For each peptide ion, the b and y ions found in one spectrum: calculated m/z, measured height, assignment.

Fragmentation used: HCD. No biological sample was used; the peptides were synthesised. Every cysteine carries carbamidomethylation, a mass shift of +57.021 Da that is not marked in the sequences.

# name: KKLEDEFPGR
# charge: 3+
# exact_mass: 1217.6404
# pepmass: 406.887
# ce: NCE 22
ProductMz    height annotation
 329.1932       999      y(3)
 165.1002       230   y(3)^2+
 476.2616       150      y(4)
 445.7346       130   b(7)^2+
 743.3934        90      b(6)
 238.6344        80   y(4)^2+
 372.2003        60   b(6)^2+
 232.1404        50      y(2)
 175.1190        40      y(1)
 307.6790        40   b(5)^2+
 605.3042        40      y(5)
 545.7800        30   y(9)^2+
 890.4618        30      b(7)
 129.1022        20   b(2)^2+
 499.3239        20      b(4)
 614.3508        20      b(5)

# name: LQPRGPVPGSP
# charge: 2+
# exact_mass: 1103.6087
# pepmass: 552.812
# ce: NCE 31
ProductMz    height annotation
 748.4464       999      b(7)
 863.4734       599      y(9)
 553.2980       490      y(6)
 552.3253       440      b(5)
 116.0706       390      y(1)
 989.5527       360     b(10)
 357.1768       340      y(4)
 242.1499       250      b(2)
 203.1026       170      y(2)
 902.5207       130      b(9)

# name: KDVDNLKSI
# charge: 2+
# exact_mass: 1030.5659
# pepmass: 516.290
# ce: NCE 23
ProductMz    height annotation
 219.1339       999      y(2)
 813.4465       899      b(7)
 450.7429       799   b(8)^2+
 685.3515       549      b(6)
 903.4782       480      y(8)
 458.2245       270      b(4)
 347.2289       200      y(3)
 788.4512       200      y(7)
 574.3559       170      y(5)
 407.2269       150   b(7)^2+
 689.3828       120      y(6)
 244.1292       100      b(2)
 343.1976        70      b(3)
 132.1019        60      y(1)
 460.3130        40      y(4)
 572.2675        40      b(5)
 900.4785        30      b(8)

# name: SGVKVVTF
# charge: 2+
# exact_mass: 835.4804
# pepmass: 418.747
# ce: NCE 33
ProductMz    height annotation
 166.0863       999      y(1)
 471.2926       480      b(5)
 570.3610       370      b(6)
 267.1339       310      y(2)
 372.2242       140      b(4)
 145.0608        90      b(2)
 671.4086        80      b(7)
 244.1292        70      b(3)
 593.3657        50      y(5)
 692.4341        30      y(6)